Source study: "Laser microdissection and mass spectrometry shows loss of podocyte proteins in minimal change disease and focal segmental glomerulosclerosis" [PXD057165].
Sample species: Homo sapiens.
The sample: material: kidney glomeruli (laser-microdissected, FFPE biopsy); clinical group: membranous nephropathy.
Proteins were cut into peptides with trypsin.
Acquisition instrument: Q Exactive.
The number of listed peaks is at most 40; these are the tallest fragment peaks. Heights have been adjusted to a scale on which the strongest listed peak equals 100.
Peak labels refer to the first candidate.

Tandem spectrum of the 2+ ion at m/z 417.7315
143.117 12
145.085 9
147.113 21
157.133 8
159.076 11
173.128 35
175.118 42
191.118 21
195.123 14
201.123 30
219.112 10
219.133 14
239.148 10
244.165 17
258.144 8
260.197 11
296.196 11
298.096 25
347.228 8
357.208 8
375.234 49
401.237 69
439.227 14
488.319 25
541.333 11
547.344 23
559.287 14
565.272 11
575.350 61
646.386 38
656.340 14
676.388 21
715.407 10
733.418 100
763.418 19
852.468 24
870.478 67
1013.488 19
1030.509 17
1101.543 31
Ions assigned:
147.113: y1
260.197: y2
347.228: y3
547.344: y5
676.388: y6
763.418: y7
159.076: b2
Candidate peptides:
#1 ASESISLK, fairly high
Elemental formula: C35H63N9O14 | Explained intensity: 12% | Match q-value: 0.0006 | Protein match: LIM domain only protein 7 (LMO7, Q8WWI1) | Taxon: Homo sapiens | Stretches of unproven order: S4-I5